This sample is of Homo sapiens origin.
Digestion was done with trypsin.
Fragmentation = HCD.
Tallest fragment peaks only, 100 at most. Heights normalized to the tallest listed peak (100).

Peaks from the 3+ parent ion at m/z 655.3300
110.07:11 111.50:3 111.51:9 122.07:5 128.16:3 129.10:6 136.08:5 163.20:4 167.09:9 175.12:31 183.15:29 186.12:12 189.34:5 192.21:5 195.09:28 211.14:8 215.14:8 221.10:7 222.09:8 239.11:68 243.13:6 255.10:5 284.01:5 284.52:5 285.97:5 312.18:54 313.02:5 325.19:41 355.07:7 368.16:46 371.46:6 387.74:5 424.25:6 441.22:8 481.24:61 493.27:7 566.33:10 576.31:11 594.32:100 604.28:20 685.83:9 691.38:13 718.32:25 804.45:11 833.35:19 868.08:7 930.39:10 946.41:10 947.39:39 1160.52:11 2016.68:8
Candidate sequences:
  THEIIPINVNN[+0.9840]NYEHR: probable
PTMs: deamidation on N11
Elemental formula: C85H130N26O28
Theoretical neutral mass: 1962.9548 Da
Precursor error: +6.8 ppm
Share of listed intensity explained: 77%
Protein match: Protein sprouty homolog 1 (SPRY1, O43609)
Protein positions: 77-92
Neutral mass: 1962.968 Da
Residues whose order the peaks leave open: T1-H2, N8-V9
Annotated peaks: 175.12 [y1], 312.18 [y2], 441.22 [y3], 604.28 [y4], 718.32 [y5], 833.35 [y6], 947.39 [y7], 1160.52 [y9], 685.83 [y11^2+], 239.11 [b2], 368.16 [b3], 481.24 [b4], 594.32 [b5], 691.38 [b6], 804.45 [b7], 221.10 [b2-H2O], 576.31 [b5-H2O], 183.15 [int(IP-CO)], 211.14 [int(IP)], 215.14 [int(EI-CO)], 243.13 [int(EI)], 325.19 [int(PIN)], 493.27 [int(HEII)], 110.07 [immonium H], 136.08 [immonium Y]